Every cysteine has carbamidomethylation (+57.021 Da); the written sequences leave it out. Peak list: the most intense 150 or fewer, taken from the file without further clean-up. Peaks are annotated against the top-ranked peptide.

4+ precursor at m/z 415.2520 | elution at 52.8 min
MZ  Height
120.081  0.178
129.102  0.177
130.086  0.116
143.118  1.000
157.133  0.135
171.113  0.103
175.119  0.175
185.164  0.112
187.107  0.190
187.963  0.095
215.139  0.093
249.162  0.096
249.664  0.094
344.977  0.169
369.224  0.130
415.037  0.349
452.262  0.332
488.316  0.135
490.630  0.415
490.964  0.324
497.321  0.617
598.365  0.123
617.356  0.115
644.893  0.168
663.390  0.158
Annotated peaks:
- y4, 497.321
- y4²⁺, 249.162
- y5, 598.365
- y11²⁺, 644.893
- b2, 171.113
- y1-H2O, 129.102
- y1-NH3, 130.086
- a2, 143.118
- int. TPPR, 452.262
Match: GLQALRPPQVTPPRK
Conf.: 0.90
Modifications: none
Formula: C74H128N24O19
Theoretical neutral mass: 1656.9788 Da
Cleavages seen: 4 of 14
Protein match: Proline-rich protein 36 (PRR36, Q9H6K5)
Organism: Homo sapiens
Order taken from the database: G1-L2, Q3-A4, L5-V10, P12-K15

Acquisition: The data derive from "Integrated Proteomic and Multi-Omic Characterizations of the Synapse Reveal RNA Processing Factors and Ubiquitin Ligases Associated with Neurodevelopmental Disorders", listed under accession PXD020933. Species listed for the study: Homo sapiens and Mus musculus. PSD fractionation (sucrose/Triton/deoxycholate) or antibody immunoprecipitation from cortex lysate; SDS-PAGE, gel slices trypsin-digested, peptides extracted, stage-tip desalting; nanoLC (EASY-nLC1200) on Q Exactive Plus Orbitrap. Experimental condition: material: fetal cortex; time: third trimester; extract: postsynaptic density fraction. Cleavage enzyme: trypsin. Fragmentation by HCD.